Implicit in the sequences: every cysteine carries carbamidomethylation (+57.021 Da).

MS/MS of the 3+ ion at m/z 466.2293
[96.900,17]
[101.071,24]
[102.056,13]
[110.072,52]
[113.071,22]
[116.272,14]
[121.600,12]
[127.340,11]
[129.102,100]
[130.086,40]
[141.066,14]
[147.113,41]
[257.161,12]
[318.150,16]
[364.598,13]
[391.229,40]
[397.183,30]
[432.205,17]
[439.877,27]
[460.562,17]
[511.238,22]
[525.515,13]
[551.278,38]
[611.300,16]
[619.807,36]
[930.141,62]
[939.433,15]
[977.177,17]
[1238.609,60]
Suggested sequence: GTHERPDVETQK
Probability: 90%
Elemental formula: C57H93N19O22 | Calculated mass: 1395.6743 Da | Intensity explained: 64% | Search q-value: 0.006 | Residues the ladder does not order: G1-T2, E4-D7, V8-E9, T10-Q11
Peak identities: y1 = 147.113, y9 2+ = 551.278, y10 = 1238.609, y10 2+ = 619.807, b7 2+ = 397.183, b9 2+ = 511.238, y1-H2O = 129.102, y1-NH3 = 130.086, y2-H2O = 257.161, y10-NH3 2+ = 611.300, b2-H2O = 141.066, precursor-NH3 3+ = 460.562, Imm-Q = 101.071, Imm-E = 102.056, Imm-H = 110.072

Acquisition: The sample comes from Rattus norvegicus. Peptides were produced with trypsin as the protease. The mass spectrometer used for acquisition was Q Exactive.